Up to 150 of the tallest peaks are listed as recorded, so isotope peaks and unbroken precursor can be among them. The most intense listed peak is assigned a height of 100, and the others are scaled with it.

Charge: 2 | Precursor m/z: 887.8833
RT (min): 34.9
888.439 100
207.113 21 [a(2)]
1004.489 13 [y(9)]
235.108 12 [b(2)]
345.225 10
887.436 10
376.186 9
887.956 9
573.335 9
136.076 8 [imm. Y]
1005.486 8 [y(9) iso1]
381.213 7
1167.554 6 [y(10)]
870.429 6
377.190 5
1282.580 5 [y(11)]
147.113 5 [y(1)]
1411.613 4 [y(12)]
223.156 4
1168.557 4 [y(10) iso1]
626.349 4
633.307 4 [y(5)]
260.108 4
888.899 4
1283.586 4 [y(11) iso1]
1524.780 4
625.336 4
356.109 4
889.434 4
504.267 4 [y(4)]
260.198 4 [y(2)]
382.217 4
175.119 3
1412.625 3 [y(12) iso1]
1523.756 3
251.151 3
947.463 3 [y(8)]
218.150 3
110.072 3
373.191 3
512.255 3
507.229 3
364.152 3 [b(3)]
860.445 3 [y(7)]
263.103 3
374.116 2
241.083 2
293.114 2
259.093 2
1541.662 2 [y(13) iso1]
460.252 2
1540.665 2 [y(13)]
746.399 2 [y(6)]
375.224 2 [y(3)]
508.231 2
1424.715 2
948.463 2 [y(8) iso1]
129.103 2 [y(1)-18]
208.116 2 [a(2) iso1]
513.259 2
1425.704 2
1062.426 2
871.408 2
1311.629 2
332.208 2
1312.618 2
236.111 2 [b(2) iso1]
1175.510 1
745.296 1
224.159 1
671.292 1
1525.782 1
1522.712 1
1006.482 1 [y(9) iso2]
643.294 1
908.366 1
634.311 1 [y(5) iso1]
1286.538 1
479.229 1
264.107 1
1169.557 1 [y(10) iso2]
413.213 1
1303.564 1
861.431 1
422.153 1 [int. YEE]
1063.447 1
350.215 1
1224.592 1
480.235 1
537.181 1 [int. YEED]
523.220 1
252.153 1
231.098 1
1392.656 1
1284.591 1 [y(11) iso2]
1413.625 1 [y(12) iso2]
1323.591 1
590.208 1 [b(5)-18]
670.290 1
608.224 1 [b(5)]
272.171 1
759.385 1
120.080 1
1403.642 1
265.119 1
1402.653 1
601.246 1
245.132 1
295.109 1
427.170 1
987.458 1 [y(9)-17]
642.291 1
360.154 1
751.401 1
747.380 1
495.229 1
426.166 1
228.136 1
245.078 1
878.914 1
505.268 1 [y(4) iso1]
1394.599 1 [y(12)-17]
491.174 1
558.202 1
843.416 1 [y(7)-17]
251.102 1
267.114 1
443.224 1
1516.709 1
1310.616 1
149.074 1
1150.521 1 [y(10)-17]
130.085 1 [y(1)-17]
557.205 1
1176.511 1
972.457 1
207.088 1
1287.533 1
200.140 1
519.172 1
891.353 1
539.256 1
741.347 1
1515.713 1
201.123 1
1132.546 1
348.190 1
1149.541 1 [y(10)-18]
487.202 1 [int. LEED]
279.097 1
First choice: AYEEDYGSNLEEDIK (99%)
Modifications: none
Theoretical neutral mass: 1773.7581 Da
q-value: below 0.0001
Observed mass: 1773.752 Da

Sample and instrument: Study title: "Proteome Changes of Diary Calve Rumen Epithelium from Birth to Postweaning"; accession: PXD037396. In terms of species, the sample is from Bos taurus. Recorded for this sample: strain: Holstein; material: rumen epithelium. Digest: trypsin. Setup: Q Exactive HF, HCD.